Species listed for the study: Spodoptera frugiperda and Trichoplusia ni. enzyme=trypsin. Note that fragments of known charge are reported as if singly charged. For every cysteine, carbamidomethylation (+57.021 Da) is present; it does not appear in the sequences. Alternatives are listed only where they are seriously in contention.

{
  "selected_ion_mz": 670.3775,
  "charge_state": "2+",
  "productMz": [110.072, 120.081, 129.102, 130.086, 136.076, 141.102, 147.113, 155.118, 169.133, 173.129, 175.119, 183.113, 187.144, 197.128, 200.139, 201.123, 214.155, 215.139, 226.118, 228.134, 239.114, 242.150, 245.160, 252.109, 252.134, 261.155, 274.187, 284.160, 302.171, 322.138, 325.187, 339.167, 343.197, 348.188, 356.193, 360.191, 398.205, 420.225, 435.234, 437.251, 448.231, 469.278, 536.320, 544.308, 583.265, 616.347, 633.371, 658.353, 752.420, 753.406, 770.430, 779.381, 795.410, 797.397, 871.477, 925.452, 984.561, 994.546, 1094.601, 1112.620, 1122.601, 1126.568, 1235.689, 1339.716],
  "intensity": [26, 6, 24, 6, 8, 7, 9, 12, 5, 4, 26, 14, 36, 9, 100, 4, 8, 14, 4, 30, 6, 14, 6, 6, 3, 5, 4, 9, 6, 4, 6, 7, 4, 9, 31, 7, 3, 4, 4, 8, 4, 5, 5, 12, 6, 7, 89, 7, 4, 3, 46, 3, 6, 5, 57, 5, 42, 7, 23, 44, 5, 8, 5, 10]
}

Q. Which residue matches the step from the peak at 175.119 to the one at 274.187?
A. Observed 99.068, residue mass 99.068, matched to valine (V).

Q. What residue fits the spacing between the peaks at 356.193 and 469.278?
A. The step is 113.085; leucine or isoleucine (L/I) has residue mass 113.084 and matches it.

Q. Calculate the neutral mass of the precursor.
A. A neutral mass of 1338.740 Da follows from (m/z − 1.00728) × 2.

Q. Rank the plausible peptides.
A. NIQLTHPVYVR
Probability: 99%
Next best: none close

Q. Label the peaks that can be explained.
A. [(110.072, "immonium H"), (136.076, "immonium Y"), (169.133, "PV-CO internal"), (175.119, "y1"), (187.144, "LT-CO internal"), (197.128, "PV internal"), (200.139, "a2"), (214.155, "IQ-CO internal"), (215.139, "LT internal"), (228.134, "b2"), (239.114, "TH internal"), (242.150, "IQ internal"), (274.187, "y2"), (325.187, "QLT-H2O internal"), (339.167, "b3-NH3"), (343.197, "QLT internal"), (356.193, "b3"), (360.191, "PVY internal"), (420.225, "y3-NH3"), (435.234, "THPV internal"), (437.251, "y3"), (469.278, "b4"), (536.320, "y4"), (616.347, "y5-NH3"), (633.371, "y5"), (753.406, "y6-NH3"), (770.430, "y6"), (871.477, "y7"), (984.561, "y8"), (1094.601, "y9-H2O"), (1112.620, "y9")]

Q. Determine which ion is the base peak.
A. m/z 200.139 is assigned as a2, that is, the first 2 residues (NI), charge 1+, minus CO.

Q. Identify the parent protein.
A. Parafibromin (LOC113492611, A0A7E5VCE0, Trichoplusia ni), residues 66 to 76 (not unique: other genes encoding it, 1).